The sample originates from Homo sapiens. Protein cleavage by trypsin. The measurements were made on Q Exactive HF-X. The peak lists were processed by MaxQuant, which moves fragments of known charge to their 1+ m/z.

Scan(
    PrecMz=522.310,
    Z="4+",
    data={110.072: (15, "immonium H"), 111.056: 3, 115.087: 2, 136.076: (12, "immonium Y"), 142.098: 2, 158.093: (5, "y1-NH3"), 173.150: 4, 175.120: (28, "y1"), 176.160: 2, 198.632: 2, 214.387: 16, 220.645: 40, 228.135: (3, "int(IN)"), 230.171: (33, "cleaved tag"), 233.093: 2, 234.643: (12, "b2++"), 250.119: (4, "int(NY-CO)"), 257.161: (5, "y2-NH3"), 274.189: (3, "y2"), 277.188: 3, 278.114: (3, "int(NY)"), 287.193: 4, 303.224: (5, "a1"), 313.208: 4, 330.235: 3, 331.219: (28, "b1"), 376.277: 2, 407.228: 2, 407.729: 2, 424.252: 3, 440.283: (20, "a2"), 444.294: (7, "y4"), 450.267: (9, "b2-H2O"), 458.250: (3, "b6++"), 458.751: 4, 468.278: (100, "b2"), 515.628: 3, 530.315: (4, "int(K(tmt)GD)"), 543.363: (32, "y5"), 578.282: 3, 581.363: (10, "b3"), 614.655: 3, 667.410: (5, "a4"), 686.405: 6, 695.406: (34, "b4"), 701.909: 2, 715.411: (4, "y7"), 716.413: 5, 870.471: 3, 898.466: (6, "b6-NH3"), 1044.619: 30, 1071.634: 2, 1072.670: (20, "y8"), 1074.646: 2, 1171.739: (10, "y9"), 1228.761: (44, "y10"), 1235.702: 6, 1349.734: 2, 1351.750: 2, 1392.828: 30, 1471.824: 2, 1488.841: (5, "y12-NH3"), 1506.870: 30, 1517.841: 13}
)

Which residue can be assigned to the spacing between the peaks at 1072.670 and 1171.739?
The two peaks differ by 99.069; this matches valine (V), residue mass 99.068.

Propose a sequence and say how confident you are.
* (tmt)-THINYGVK(tmt)GDVAVVR (prob. 0.99)

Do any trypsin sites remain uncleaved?
1; cleavage was missed after K8.